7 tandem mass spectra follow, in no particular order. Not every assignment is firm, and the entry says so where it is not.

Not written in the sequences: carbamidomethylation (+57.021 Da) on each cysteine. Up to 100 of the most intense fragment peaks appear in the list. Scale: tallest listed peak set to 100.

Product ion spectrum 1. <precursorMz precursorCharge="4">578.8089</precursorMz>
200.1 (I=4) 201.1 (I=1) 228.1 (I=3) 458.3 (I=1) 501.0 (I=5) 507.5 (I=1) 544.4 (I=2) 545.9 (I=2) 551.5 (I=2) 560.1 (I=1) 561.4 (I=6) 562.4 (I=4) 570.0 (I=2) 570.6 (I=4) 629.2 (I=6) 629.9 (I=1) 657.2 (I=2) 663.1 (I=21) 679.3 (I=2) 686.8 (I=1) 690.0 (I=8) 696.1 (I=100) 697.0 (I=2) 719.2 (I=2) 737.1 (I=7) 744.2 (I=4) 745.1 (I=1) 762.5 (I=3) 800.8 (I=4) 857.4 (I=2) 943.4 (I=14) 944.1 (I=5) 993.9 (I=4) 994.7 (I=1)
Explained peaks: 561.4 -> y9++ | 744.2 -> y12++ | 800.8 -> y13++ | 857.4 -> y14++ | 943.4 -> y16++ | 629.2 -> y16+++ | 993.9 -> y17++ | 663.1 -> y17+++ | 696.1 -> y18+++ | 228.1 -> b2+ | 200.1 -> a2+
Peptide: NIVTGDILDLHEVFEDNKIK (probable)
Modifications: none | Bond coverage: 7 of 19 | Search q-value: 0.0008 | Order not fixed by the main ion series: N1-I2, G5-D6, D9-H11, E12-K20

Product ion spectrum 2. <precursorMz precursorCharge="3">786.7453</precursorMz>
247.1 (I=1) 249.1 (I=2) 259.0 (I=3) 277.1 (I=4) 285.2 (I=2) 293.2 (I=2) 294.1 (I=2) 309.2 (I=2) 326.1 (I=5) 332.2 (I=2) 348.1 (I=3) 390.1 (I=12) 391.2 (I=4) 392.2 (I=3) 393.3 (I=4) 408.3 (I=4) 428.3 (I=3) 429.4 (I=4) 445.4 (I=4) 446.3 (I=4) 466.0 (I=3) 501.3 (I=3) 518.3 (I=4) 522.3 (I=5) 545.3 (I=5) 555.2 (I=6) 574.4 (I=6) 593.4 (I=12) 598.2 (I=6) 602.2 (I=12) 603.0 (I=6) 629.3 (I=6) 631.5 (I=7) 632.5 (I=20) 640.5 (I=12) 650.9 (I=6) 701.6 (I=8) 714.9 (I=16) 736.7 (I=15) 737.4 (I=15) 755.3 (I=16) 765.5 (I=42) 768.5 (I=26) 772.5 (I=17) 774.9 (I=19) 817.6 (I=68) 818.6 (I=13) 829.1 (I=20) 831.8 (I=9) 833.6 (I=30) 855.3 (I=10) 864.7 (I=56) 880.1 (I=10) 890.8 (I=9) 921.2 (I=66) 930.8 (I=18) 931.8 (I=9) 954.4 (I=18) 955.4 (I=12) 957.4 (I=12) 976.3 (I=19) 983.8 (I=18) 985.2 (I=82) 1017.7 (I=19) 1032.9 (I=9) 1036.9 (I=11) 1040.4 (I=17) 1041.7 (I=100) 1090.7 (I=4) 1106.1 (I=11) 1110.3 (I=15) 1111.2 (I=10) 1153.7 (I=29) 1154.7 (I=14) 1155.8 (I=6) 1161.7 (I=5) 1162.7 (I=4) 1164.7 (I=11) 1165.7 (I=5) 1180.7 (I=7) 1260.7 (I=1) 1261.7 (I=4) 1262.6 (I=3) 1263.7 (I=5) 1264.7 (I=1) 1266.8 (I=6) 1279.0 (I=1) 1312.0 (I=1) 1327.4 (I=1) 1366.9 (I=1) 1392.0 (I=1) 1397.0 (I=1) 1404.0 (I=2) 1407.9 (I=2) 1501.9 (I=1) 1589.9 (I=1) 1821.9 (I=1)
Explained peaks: 332.2 -> y3+ | 445.4 -> y4+ | 574.4 -> y5+ | 602.2 -> y11++ | 714.9 -> y13++ | 772.5 -> y14++ | 829.1 -> y15++ | 864.7 -> y16++ | 921.2 -> y17++ | 985.2 -> y18++ | 1041.7 -> y19++ | 1106.1 -> y20++ | 277.1 -> b2+ | 390.1 -> b3+ | 518.3 -> b4+ | 631.5 -> b5+ | 957.4 -> b17++ | 428.3 -> y4-NH3+ | 976.3 -> y18-H2O++ | 259.0 -> b2-H2O+ | 501.3 -> b4-NH3+ | 755.3 -> b13-H2O++ | 391.2 -> b3+ isotope
Peptide: M[+15.9949]ELQLAIDLLNKEDAAELANK (confident)
Modifications: oxidation on M1 | Bond coverage: 12 of 20 | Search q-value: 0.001 | Order not fixed by the main ion series: N11-A16, A19-K21

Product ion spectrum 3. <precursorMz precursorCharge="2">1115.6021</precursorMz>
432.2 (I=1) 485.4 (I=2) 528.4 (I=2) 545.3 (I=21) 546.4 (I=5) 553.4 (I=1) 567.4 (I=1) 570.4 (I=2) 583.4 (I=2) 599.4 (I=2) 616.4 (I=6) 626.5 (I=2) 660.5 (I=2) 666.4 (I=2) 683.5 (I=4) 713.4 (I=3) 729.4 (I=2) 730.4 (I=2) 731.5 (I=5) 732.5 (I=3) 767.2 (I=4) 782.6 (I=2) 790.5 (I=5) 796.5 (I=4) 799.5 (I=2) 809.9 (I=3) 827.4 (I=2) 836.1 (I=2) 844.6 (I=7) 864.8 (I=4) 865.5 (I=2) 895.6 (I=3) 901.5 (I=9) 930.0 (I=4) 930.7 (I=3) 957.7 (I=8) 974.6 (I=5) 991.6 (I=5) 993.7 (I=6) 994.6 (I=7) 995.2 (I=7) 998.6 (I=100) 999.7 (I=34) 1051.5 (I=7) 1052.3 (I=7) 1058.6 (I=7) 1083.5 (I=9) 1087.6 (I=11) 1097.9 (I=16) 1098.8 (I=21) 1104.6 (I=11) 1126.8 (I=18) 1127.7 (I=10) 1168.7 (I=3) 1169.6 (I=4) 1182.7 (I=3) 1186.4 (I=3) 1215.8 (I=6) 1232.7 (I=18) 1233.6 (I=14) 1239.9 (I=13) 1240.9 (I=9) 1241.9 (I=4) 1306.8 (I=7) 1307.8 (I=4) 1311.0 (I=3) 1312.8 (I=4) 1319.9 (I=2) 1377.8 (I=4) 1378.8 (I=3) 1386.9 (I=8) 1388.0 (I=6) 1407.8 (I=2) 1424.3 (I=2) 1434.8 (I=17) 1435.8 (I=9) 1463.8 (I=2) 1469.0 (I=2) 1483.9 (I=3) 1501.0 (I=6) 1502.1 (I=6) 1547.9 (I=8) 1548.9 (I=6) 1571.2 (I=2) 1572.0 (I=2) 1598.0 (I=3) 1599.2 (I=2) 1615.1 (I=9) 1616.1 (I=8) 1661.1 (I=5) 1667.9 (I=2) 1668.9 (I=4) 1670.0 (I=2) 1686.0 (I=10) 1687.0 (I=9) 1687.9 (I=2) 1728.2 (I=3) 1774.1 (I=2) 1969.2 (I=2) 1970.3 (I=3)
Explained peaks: 545.3 -> y5+ | 660.5 -> y6+ | 731.5 -> y7+ | 901.5 -> y9+ | 998.6 -> y10+ | 1126.8 -> y11+ | 1239.9 -> y12+ | 1386.9 -> y13+ | 1501.0 -> y14+ | 1615.1 -> y15+ | 864.8 -> y16++ | 616.4 -> b5+ | 730.4 -> b6+ | 991.6 -> b8+ | 1104.6 -> b9+ | 1232.7 -> b10+ | 1686.0 -> b15+ | 1969.2 -> b18+ | 1483.9 -> y14-NH3+ | 1598.0 -> y15-NH3+ | 1970.3 -> y18-H2O+ | 599.4 -> b5-NH3+ | 713.4 -> b6-NH3+ | 827.4 -> b7-NH3+ | 974.6 -> b8-NH3+ | 1087.6 -> b9-NH3+ | 1215.8 -> b10-NH3+ | 1312.8 -> b11-NH3+ | 1667.9 -> b15-H2O+ | 1668.9 -> b15-NH3+ | 546.4 -> y5+ isotope | 999.7 -> y10+ isotope | 1127.7 -> y11+ isotope | 1233.6 -> b10+ isotope | 1240.9 -> y12+ isotope | 1388.0 -> y13+ isotope | 1502.1 -> y14+ isotope | 1599.2 -> y15-NH3+ isotope | 1616.1 -> y15+ isotope | 1670.0 -> b15-NH3+ isotope | 1687.0 -> b15+ isotope
Peptide: KNEMINNFIKPGLADLAVSR (confident)
Modifications: none | Bond coverage: 12 of 19 | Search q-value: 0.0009 | Order not fixed by the main ion series: K1-M4, G12-L13, L16-V18, S19-R20

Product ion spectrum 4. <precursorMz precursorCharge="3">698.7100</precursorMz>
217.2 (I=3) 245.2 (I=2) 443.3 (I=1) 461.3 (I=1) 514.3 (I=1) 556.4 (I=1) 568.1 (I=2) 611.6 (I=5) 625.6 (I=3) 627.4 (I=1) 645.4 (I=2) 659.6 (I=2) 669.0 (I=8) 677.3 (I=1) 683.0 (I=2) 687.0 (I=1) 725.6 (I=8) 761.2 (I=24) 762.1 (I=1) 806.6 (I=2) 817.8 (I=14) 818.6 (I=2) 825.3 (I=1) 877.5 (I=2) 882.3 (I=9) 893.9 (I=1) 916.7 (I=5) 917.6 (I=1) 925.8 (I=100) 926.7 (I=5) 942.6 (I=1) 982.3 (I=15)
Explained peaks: 659.6 -> y6+ | 806.6 -> y7+ | 568.1 -> y10++ | 625.6 -> y11++ | 669.0 -> y12++ | 725.6 -> y13++ | 761.2 -> y14++ | 882.3 -> y16++ | 925.8 -> y17++ | 982.3 -> y18++ | 245.2 -> b2+ | 461.3 -> b4+ | 645.4 -> b6+ | 916.7 -> y17-H2O++ | 217.2 -> a2+ | 817.8 -> y15++ or b15++
Peptide: MLSEIAISDEKAFAQLVTK (confident)
Modifications: none | Bond coverage: 11 of 18 | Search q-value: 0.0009 | Order not fixed by the main ion series: E10-A12, A14-K19

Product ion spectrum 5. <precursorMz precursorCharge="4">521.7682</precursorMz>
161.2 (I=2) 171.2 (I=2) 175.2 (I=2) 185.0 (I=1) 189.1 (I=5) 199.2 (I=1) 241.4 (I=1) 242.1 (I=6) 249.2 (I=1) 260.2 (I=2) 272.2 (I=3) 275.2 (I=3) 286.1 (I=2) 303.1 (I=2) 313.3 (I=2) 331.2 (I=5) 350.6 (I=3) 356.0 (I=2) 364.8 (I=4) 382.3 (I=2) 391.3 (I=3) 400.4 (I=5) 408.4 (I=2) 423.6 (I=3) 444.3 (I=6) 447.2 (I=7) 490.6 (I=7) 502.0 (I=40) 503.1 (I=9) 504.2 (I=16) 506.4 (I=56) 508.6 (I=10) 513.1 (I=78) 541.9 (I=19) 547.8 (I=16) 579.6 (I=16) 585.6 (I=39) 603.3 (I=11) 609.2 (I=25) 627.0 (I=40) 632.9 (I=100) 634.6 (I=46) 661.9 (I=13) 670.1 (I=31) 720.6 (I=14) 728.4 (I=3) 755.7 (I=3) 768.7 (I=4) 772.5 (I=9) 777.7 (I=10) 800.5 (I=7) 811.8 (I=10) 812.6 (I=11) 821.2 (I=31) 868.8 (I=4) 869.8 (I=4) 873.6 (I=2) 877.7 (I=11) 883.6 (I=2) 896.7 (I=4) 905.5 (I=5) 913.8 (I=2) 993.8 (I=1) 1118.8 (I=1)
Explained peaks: 275.2 -> y2+ | 447.2 -> y4+ | 634.6 -> y11++ | 670.1 -> y12++ | 720.6 -> y13++ | 777.7 -> y14++ | 821.2 -> y15++ | 547.8 -> y15+++ | 877.7 -> y16++ | 585.6 -> y16+++ | 609.2 -> y17+++ | 632.9 -> y18+++ | 661.9 -> y19+++ | 189.1 -> b2+ | 260.2 -> b3+ | 331.2 -> b4+ | 444.3 -> b5+ | 905.5 -> b18++ | 811.8 -> y15-H2O++ | 242.1 -> b3-H2O+ | 313.3 -> b4-H2O+ | 728.4 -> b8-H2O+
Peptide: TSAAISNTASDVKEYVGDKK (confident)
Modifications: none | Bond coverage: 11 of 19 | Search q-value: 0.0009 | Order not fixed by the main ion series: S10-V16, G17-D18

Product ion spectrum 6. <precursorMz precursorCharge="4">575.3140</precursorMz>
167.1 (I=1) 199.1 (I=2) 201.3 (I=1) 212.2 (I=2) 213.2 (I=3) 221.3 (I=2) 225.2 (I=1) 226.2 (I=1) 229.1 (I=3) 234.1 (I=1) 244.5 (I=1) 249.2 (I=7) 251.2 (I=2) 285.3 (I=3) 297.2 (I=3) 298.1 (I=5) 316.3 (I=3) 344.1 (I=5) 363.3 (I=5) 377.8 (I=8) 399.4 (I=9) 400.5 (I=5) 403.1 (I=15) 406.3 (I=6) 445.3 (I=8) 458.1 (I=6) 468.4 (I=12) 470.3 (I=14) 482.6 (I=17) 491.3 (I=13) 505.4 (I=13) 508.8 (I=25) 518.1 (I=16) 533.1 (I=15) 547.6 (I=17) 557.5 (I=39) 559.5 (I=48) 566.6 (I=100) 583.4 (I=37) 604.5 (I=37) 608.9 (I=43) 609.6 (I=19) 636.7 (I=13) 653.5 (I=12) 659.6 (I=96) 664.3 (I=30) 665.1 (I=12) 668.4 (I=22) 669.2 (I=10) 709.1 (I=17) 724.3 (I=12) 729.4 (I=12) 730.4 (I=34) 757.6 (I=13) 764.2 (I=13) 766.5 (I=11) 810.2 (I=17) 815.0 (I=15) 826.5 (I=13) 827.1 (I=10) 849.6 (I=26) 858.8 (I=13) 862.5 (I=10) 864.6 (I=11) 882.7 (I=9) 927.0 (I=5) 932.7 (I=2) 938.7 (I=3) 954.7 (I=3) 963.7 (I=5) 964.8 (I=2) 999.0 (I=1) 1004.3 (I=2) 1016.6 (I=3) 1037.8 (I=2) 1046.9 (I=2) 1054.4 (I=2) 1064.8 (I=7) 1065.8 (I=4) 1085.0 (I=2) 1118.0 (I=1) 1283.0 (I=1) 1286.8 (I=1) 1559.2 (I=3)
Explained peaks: 377.8 -> y7++ | 1016.6 -> y9+ | 508.8 -> y9++ | 559.5 -> y10++ | 608.9 -> y11++ | 406.3 -> y11+++ | 659.6 -> y12++ | 709.1 -> y13++ | 766.5 -> y14++ | 810.2 -> y15++ | 724.3 -> y20+++ | 470.3 -> b4+ | 882.7 -> b8+ | 491.3 -> b9++ | 927.0 -> b17++ | 229.1 -> y2-NH3+ | 757.6 -> y14-H2O++ | 864.6 -> b8-H2O+ | 1064.8 -> b10-H2O+ | 533.1 -> b10-H2O++ | 764.2 -> b14-H2O++ | 583.4 -> y5+ or b5+ | 849.6 -> b16-H2O++ or y16-H2O++ | 858.8 -> y16++ or b16++ | 1065.8 -> b10-H2O+ isotope
Peptide: KIIDIPSDVTVTFDGNHVTVK (confident)
Modifications: none | Bond coverage: 11 of 20 | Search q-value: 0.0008 | Order not fixed by the main ion series: I2-D4, I5-P6, F13-D14, G15-H17, V18-K21

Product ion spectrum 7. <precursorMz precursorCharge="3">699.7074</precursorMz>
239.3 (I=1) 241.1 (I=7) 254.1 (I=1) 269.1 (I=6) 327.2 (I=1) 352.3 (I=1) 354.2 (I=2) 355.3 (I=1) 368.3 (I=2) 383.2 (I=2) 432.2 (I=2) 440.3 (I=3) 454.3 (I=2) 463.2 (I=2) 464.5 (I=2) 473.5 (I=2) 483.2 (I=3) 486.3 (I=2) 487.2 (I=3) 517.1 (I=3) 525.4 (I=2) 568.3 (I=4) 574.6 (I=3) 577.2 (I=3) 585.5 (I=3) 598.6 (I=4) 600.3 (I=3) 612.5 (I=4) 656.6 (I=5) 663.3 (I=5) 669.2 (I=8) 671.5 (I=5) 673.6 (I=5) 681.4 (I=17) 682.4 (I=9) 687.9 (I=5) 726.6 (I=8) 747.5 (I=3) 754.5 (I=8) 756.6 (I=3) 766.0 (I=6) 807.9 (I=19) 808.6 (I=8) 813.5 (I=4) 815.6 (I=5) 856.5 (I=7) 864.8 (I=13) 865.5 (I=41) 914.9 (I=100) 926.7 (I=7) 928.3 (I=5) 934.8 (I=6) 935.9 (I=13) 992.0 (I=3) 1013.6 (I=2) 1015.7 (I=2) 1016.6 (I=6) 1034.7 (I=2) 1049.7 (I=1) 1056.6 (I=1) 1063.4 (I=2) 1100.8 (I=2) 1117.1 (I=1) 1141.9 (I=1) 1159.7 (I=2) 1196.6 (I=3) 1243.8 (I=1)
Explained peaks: nothing assigned
Peptide: no peptide assigned

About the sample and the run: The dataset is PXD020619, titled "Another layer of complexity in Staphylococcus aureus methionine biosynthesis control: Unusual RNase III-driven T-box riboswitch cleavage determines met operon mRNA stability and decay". This sample is of Staphylococcus aureus subsp. aureus str. Newman origin. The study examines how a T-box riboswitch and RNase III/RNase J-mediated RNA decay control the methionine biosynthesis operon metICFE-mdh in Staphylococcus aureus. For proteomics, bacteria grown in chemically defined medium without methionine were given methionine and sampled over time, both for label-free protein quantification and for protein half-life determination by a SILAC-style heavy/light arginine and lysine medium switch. The peptides result from digestion with trypsin. The fragment scans are low resolution (about ±0.5 m/z).